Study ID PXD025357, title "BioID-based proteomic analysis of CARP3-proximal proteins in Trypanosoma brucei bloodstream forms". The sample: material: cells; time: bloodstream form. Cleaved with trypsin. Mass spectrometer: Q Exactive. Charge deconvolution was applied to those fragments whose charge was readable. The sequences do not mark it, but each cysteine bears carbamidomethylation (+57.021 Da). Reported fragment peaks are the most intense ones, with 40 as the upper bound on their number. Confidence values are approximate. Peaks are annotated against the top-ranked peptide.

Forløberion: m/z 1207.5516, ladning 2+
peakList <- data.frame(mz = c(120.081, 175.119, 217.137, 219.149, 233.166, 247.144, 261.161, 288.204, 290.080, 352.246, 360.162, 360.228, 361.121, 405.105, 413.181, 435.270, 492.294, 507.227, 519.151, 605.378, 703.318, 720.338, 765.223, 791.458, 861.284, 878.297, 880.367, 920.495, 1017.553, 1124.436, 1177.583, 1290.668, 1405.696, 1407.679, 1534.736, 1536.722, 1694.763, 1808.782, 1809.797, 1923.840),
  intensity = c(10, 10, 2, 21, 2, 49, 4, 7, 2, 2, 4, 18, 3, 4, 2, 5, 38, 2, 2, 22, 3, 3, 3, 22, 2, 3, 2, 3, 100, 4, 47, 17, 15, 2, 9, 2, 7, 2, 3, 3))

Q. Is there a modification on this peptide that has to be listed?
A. None to report.

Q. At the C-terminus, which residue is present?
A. Residue: arginine (R).

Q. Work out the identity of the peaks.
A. 175.119: y1 | 288.204: y2 | 435.270: y3 | 492.294: y4 | 605.378: y5 | 791.458: y6 | 920.495: y7 | 1017.553: y8 | 1177.583: y9 | 1290.668: y10 | 1405.696: y11 | 1534.736: y12 | 1694.763: y13 | 1923.840: y15 | 247.144: b2 | 360.228: b3 | 720.338: b6 | 880.367: b7 | 1124.436: b9 | 703.318: b6-NH3 | 219.149: a2 | 233.166: int FI-CO | 261.161: int FI | 290.080: int CE | 360.162: int IMD | 361.121: int MDN | 405.105: int CED | 413.181: int PEW | 507.227: int FIMD | 519.151: int DNCE | 120.081: imm(F)

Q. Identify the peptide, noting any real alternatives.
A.
1. VFIMDNCEDLCPEWLGFLR | secure, 99%